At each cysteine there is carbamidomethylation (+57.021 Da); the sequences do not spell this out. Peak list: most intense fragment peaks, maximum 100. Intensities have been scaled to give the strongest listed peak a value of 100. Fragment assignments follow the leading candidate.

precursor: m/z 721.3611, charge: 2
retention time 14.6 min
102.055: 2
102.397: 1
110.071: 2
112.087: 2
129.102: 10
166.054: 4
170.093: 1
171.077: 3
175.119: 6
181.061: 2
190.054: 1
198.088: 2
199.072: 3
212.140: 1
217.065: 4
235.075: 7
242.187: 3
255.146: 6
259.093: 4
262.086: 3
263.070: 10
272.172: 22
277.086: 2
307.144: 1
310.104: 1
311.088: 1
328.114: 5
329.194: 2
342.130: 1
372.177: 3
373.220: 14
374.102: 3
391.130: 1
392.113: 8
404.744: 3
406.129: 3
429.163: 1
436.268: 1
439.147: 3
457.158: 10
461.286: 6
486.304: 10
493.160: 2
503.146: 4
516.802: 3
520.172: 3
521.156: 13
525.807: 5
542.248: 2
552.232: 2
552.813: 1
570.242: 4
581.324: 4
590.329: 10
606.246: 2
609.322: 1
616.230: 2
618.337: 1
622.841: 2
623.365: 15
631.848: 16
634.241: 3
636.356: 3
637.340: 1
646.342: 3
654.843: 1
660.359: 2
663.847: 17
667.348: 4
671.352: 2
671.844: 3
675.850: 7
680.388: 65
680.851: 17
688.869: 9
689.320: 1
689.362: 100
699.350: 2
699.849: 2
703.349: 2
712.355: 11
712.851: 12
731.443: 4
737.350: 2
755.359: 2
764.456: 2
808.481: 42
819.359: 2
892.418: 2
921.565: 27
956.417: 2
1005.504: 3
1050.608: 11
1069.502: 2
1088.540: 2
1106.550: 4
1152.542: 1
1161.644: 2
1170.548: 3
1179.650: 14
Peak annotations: [(689.362, "p-64(2+)"), (680.388, "y(6)"), (808.481, "y(7)"), (921.565, "y(8)"), (272.172, "y(2)"), (663.847, "y(11)(2+)"), (631.848, "y(11)-64(2+)"), (623.365, "y(5)"), (373.220, "y(3)"), (1179.650, "y(10)"), (521.156, "b(4)"), (712.851, "p-17(2+)"), (712.355, "p-18(2+)"), (1050.608, "y(9)"), (263.070, "b(2)"), (486.304, "y(4)"), (457.158, "b(4)-64"), (590.329, "y(10)(2+)"), (392.113, "b(3)"), (235.075, "a(2)"), (175.119, "y(1)"), (255.146, "y(2)-17"), (461.286, "y(8)(2+)"), (525.807, "y(9)(2+)"), (328.114, "b(3)-64"), (259.093, "EE internal"), (1106.550, "b(10)-64"), (503.146, "b(4)-18"), (581.324, "y(10)-18(2+)"), (570.242, "b(5)-64"), (1005.504, "b(9)-64"), (404.744, "y(7)(2+)"), (1170.548, "b(10)"), (199.072, "b(2)-64"), (374.102, "b(3)-18"), (634.241, "b(5)"), (406.129, "M[+15.9949]EE internal"), (372.177, "EEL internal"), (516.802, "y(9)-18(2+)"), (242.187, "LK internal"), (616.230, "b(5)-18"), (892.418, "b(8)-64"), (277.086, "M[+15.9949]E internal"), (110.071, "immonium H"), (493.160, "a(4)"), (956.417, "b(8)"), (755.359, "b(7)-64"), (1069.502, "b(9)"), (102.055, "immonium E"), (606.246, "a(5)"), (1161.644, "y(10)-18"), (112.087, "immonium R-17"), (819.359, "b(7)"), (654.843, "y(11)-18(2+)"), (436.268, "LKGH internal"), (1152.542, "b(10)-18")]
Best candidate: N[+0.9840]M[+15.9949]EELKGHLTPR - 0.99
Modified residues: deamidation on N1 and oxidation on M2
Chemical formula: C60H100N18O21S
Theoretical neutral mass: 1440.7031 Da
Precursor mass error: +3.1 ppm
Intensity explained: 81%
Bond coverage: 11 of 11
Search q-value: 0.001
Precursor neutral mass: 1440.708 Da
Order not shown by the fragments: none

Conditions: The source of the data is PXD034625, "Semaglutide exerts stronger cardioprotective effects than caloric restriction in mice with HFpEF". The sample originates from Mus musculus. Sample conditions: material: blood plasma. The digestion used trypsin. Fragmentation method: HCD.